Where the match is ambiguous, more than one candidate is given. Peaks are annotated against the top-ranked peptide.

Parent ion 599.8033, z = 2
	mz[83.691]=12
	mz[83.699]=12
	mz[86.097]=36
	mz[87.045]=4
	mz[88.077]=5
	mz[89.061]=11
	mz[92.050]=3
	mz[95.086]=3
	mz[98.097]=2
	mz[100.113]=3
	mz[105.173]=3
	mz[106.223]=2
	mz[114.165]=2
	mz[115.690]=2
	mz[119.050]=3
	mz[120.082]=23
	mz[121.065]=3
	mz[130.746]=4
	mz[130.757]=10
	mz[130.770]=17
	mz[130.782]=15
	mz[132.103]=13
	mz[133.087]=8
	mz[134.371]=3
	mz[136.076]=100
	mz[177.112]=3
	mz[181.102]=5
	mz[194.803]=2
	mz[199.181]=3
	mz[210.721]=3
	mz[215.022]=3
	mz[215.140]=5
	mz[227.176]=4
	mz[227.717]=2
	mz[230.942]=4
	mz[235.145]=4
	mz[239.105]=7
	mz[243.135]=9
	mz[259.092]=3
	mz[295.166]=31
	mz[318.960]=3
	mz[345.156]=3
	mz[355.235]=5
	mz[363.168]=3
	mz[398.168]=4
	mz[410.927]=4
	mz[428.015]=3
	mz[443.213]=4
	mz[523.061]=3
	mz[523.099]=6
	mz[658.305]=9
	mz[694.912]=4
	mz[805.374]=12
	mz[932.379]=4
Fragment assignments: 86.097 = immonium L/I, 120.082 = immonium F, 132.103 = y(1), 136.076 = immonium Y, 215.140 = a(2), 243.135 = b(2), 259.092 = int. EE, 295.166 = y(2), 363.168 = int. SGAF, 443.213 = b(4), 658.305 = b(7), 805.374 = b(8)
Top candidate: IEEASGAFVYL
Estimated probability: 99%
Competing matches: nothing close
Mods: none
Formula: C56H83N11O18
Calculated monoisotopic mass: 1197.5918 Da
Share of listed intensity explained: 55%
Neutral mass: 1197.592 Da
Order not shown by the fragments: I1-E2, E3-A4, S5-A7

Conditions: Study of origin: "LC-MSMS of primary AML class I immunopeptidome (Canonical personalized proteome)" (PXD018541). Species of origin: Homo sapiens. Experimental condition: material: leukemic blasts; clinical group: acute myeloid leukemia; extract: MHC class I peptides. The peptides under study were measured in the absence of a protease digestion step. MS used: Q Exactive HF.